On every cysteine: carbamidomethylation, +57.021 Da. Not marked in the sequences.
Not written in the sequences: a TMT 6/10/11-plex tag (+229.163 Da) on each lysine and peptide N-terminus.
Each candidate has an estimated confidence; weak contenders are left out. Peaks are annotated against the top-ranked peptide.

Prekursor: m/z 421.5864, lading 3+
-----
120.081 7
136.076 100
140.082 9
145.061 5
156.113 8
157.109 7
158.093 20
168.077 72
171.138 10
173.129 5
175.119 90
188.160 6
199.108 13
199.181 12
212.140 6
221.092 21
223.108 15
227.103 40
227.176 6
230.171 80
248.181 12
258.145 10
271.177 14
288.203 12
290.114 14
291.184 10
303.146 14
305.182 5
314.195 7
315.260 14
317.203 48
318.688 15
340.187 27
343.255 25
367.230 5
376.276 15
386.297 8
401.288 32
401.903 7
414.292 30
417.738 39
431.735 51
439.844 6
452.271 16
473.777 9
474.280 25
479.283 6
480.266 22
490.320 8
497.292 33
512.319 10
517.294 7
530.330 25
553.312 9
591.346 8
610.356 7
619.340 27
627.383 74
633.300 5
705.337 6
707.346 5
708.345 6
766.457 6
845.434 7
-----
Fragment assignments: 136.076 immonium Y | 157.109 y1-H2O | 158.093 y1-NH3 | 175.119 y1 | 199.108 PE-CO internal | 199.181 LI-CO internal | 227.103 PE internal | 227.176 LI internal | 230.171 intact tag | 271.177 y2-NH3 | 288.203 y2 | 314.195 y5++ | 317.203 b1 | 318.688 b3++ | 340.187 PEL internal | 401.288 y3 | 431.735 b5++ | 452.271 a2 | 473.777 y7++ | 480.266 b2 | 512.319 y4-H2O | 530.330 y4 | 610.356 y5-NH3 | 619.340 b3-NH3 | 627.383 y5 | 766.457 y6-NH3 | 845.434 b5-NH3
Proposed sequence: SYRPELIR
Chance of being right: 0.99
Competing matches: none found
Modified residues: only the fixed ones; Formula: C54[13C]4H96N15[15N]O15; Calculated mass: 1261.7346 Da; Mass error: +2.2 ppm; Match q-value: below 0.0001; Organism: Mus musculus

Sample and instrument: The biological source of the sample is Mus musculus. Recorded for this sample: material: spinal cord, Triton X-100 insoluble fraction; extract: 0.5% Triton X-100 insoluble fraction. Digestion: trypsin. The mass spectrometer used for acquisition was Orbitrap Fusion Lumos.